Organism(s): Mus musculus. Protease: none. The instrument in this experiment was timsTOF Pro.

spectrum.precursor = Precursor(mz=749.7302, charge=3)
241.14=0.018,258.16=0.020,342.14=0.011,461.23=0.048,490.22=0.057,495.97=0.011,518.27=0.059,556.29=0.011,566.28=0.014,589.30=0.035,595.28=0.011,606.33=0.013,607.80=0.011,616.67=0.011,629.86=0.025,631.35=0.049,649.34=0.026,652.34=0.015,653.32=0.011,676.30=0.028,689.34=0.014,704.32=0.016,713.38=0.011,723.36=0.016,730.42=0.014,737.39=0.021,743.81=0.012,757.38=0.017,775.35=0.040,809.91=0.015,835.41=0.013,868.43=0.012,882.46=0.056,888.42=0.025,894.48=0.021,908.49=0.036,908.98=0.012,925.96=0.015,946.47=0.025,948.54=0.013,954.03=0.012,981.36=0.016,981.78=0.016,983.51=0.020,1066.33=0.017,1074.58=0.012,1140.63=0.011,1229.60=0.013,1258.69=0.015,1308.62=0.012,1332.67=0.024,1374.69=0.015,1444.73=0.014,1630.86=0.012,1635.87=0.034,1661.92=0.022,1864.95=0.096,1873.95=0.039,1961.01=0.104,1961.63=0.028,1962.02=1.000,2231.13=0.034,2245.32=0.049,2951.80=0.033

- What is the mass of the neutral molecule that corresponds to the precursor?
  From (m/z − 1.00728) × 3 we get 2246.169 Da.

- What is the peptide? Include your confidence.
  WVPTQYVDAIKDTVLGKWQ
ID confidence: 99%

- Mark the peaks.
  258.16: a_2+
490.22: int(PTQY)
518.27: y_4+
595.28: b_5-NH3+
629.86: y_11++
631.35: y_5+
704.32: int(PTQYVD)
713.38: y_6-NH3+
730.42: y_6+
757.38: b_6-H2O+
775.35: b_6+
809.91: y_14-NH3++
882.46: y_15++
946.47: y_8+
1074.58: y_9+
1258.69: y_11+
1635.87: y_14+
1864.95: y_16+
1962.02: y_17+

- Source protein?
  Ubiquitin domain-containing protein UBFD1 (Ubfd1, Q78JW9), residues 348 to 366.

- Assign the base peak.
  Peak at m/z 1962.02, assigned y_17+: the last 17 residues (PTQYVDAIKDTVLGKWQ), charge 1+.

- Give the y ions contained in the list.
  y4, y5, y6, y8, y9, y11, y14, y15, y16 and y17.

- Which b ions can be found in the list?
  b6.